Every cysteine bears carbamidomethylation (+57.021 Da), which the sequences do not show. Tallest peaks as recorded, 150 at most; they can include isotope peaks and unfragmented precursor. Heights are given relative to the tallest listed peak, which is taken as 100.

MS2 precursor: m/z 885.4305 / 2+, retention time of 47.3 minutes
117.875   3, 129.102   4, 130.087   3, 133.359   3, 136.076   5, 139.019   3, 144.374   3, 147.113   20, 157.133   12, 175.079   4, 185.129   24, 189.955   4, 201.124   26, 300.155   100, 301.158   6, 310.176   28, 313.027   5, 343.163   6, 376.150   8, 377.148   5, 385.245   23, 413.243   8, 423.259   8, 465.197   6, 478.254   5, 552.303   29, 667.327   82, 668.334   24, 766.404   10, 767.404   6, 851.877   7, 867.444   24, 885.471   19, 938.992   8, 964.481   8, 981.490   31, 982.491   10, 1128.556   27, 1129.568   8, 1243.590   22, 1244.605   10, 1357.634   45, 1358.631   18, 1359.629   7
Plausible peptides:
  LADINDFNTVN(deam)EIYK (confidence 99%)
Precursor mass error: -3.1 ppm | Intensity explained: 87% | Protein: 2-iminobutanoate/2-iminopropanoate deaminase (RIDA, P52758) | Residues: 83-97 | Neutral mass: 1768.846 Da
Interpreted peaks:
m/z 300.16: b3
m/z 667.33: y5
m/z 1357.63: y11
m/z 981.49: y8
m/z 552.30: y4
m/z 310.18: y2
m/z 1128.56: y9
m/z 201.12: internal TV
m/z 867.44: y7
m/z 185.13: b2
m/z 668.33: y5 iso1
m/z 385.25: a4
m/z 1243.59: y10
m/z 147.11: y1
m/z 1358.63: y11 iso1
m/z 157.13: a2
m/z 766.40: y6
m/z 982.49: y8 iso1
m/z 423.26: y3
m/z 413.24: b4
m/z 1129.57: y9 iso1
m/z 1359.63: y11 iso2
m/z 767.40: y6 iso1
m/z 301.16: b3 iso1
m/z 343.16: internal DIN
m/z 136.08: Y immonium
m/z 377.15: internal NDF
m/z 129.10: y1-H2O
m/z 130.09: y1-NH3

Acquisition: In terms of species, the sample is from Homo sapiens. The data were collected using HCD fragmentation.